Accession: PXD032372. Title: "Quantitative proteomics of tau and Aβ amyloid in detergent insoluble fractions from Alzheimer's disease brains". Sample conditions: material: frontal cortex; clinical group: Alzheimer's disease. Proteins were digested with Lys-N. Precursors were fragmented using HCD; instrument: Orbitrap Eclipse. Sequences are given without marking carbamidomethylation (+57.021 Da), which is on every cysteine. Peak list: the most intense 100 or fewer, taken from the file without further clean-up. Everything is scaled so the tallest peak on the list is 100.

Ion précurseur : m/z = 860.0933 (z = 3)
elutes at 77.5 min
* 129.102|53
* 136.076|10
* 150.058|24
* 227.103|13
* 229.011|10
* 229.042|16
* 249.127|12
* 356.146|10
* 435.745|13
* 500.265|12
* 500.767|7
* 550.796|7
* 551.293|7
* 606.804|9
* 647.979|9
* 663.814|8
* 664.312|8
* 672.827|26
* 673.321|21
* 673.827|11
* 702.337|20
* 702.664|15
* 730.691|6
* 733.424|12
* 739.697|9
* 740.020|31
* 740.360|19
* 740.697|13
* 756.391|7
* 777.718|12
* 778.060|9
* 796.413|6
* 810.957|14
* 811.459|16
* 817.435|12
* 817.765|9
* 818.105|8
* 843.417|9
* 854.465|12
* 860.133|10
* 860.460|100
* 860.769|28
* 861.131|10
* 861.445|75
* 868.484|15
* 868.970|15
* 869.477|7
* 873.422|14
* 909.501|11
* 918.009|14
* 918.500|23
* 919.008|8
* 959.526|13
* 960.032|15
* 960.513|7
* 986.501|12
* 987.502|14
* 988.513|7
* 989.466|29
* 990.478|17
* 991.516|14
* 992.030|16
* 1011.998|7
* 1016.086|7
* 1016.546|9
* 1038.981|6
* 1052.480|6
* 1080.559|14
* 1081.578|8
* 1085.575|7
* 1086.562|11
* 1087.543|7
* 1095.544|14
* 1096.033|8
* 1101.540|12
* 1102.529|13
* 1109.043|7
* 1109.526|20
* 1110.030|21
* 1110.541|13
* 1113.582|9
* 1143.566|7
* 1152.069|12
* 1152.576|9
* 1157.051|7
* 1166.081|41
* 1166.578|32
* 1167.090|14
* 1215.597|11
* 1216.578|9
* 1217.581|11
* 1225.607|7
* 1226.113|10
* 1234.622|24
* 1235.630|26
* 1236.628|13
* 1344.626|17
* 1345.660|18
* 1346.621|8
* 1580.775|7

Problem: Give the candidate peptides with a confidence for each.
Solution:
* KYQLSIHETEDPNDNRYLLVM	99%

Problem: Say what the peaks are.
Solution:
136.076 imm(Y)
150.058 y1
249.127 y2
435.745 b7^2+
500.265 b8^2+
500.767 b8^2+ isotope
550.796 b9^2+
551.293 b9^2+ isotope
606.804 b10-17^2+
663.814 b11-18^2+
664.312 b11-18^2+ isotope
672.827 b11^2+
733.424 b6
1052.480 b17^2+
1109.043 b18^2+
1157.051 b19-17^2+
1216.578 y20-18^2+
1217.581 y10-17
1225.607 y20^2+
1226.113 y20^2+ isotope
1234.622 y10
1235.630 y10 isotope
1236.628 y10 2nd isotope
1344.626 b11